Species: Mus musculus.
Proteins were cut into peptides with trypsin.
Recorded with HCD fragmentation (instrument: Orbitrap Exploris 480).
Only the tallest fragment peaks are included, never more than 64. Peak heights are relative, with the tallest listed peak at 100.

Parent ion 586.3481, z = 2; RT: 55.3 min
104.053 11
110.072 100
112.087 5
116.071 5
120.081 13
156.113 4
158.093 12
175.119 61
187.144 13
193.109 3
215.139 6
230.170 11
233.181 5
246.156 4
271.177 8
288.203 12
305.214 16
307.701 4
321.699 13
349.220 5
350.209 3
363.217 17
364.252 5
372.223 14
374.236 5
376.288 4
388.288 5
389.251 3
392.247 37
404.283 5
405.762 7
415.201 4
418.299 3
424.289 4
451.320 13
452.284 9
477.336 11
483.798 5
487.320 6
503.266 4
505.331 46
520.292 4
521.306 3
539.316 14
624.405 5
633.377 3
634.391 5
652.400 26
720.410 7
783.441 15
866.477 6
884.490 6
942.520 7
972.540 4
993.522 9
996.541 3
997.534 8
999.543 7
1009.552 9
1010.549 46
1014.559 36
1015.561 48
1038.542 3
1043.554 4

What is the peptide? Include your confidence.
#1 [+304.2071]-FSLMTLR, very likely
#2 [+304.2071]-FSIMTLR, long shot
The I/L forms fit the peaks equally well.

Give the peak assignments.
[(175.12, "y1"), (652.40, "b3"), (305.21, "intact tag"), (783.44, "b4"), (539.32, "b2"), (372.22, "y3-NH3"), (120.08, "immonium F"), (288.20, "y2"), (158.09, "y1-NH3"), (104.05, "immonium M"), (452.28, "b1"), (271.18, "y2-NH3"), (720.41, "y6"), (884.49, "b5"), (866.48, "b5-H2O"), (112.09, "immonium R-NH3"), (634.39, "b3-H2O"), (624.41, "a3"), (503.27, "y4-NH3"), (424.29, "a1"), (520.29, "y4"), (389.25, "y3"), (633.38, "y5"), (521.31, "b2-H2O")]

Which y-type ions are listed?
y1, y2, y3, y4, y5 and y6.

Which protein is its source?
Cytochrome P450 2C37 (Cyp2c37, P56654), residues 126 to 132; it is shared, with other genes numbering 4.

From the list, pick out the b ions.
b1, b2, b3, b4 and b5.

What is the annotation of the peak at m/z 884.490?
What appears at m/z 884.490 is b5, namely the first 5 residues (FSLMT), charge 1+.